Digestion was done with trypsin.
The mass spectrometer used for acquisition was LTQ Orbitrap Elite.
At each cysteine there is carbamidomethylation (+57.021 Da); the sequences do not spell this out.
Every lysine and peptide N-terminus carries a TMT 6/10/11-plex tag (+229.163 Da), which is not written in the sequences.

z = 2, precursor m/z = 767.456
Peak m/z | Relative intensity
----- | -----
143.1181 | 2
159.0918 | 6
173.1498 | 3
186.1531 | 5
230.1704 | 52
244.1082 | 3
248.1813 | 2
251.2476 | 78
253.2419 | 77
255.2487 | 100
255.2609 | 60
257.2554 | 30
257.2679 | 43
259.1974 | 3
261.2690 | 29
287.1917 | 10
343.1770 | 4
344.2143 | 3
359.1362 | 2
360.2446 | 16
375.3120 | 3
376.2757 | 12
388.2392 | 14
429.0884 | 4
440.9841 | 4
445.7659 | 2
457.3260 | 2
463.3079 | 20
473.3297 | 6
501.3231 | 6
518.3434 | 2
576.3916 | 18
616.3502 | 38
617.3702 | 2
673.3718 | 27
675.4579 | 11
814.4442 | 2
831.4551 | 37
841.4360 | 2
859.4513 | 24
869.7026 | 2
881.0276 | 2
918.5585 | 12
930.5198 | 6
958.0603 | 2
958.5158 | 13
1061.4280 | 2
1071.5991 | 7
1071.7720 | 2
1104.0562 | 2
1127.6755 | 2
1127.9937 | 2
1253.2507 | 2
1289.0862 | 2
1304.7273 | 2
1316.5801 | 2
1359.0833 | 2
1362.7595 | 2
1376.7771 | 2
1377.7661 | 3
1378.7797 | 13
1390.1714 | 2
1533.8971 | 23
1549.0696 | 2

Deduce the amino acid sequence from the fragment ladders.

Precursor record: m/z 767.456 | charge 2+ | neutral mass 1532.897 Da.

The y-ion series, read from the C-terminus, with a start of 19.018 (water plus a proton):
y1 376.2757: +357.2579 = K(+229.16)
y2 463.3079: +87.0322 = S
y3 576.3916: +113.0837 = L/I
y4 675.4579: +99.0663 = V
y6 918.5585: +243.1006 = a mass that would fit D + Q, or E + N, or G + W
Delta mass, final y ion to intact peptide (MH+): 615.35 = an unread stretch

Starting from a proton (1.007), the b series reads from the N-terminus:
b1 287.1917: +286.1844 = G with the terminal +229.16
b2 388.2392: +101.0475 = T
b3 501.3231: +113.0839 = L/I
b4 616.3502: +115.0271 = D
b5 673.3718: +57.0216 = G
b6 859.4513: +186.0795 = W
b7 958.5158: +99.0645 = V
b8 1071.5991: +113.0833 = L/I
Gap from the last b ion to MH+ - H2O: 444.30 = a mass that would fit K(+229.16) + S

The matched peptide is GTLDGWVLSK, calculated mass 1532.897 Da. Note that the steps do not separate L from I.

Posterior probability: 99%
Peak labels:
159.0918 → imm W
230.1704 → tag ion
259.1974 → a1
287.1917 → b1
343.1770 → int. GWV
359.1362 → int. DGW
360.2446 → a2
376.2757 → y1
388.2392 → b2
463.3079 → y2
473.3297 → a3
501.3231 → b3
576.3916 → y3
616.3502 → b4
673.3718 → b5
675.4579 → y4
831.4551 → a6
841.4360 → b6-18
859.4513 → b6
918.5585 → y6
930.5198 → a7
958.5158 → b7
1071.5991 → b8
1533.8971 → p